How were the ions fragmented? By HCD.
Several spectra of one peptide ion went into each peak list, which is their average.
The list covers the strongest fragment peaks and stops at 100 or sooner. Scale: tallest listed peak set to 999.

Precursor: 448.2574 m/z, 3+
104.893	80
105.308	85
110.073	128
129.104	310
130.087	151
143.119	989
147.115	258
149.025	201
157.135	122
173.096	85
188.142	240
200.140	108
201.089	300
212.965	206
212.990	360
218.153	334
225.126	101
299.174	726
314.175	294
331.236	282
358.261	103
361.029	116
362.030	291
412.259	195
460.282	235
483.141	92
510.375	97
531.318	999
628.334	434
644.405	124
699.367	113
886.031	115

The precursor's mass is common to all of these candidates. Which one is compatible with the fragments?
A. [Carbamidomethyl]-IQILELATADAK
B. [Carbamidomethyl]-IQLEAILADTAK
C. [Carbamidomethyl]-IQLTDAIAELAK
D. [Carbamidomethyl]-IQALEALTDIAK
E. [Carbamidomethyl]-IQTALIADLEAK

The answer is C, [Carbamidomethyl]-IQLTDAIAELAK.

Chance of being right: 99%
Marked peaks:
531.318 y5
143.119 a1
299.174 b2
628.334 b5
218.153 y2
129.104 y1-H2O
201.089 internal-AE
314.175 internal-IAE
331.236 y3
147.115 y1
460.282 y4
412.259 b3
130.087 y1-NH3
644.405 y6
699.367 b6
200.140 y2-H2O
173.096 internal-AE-CO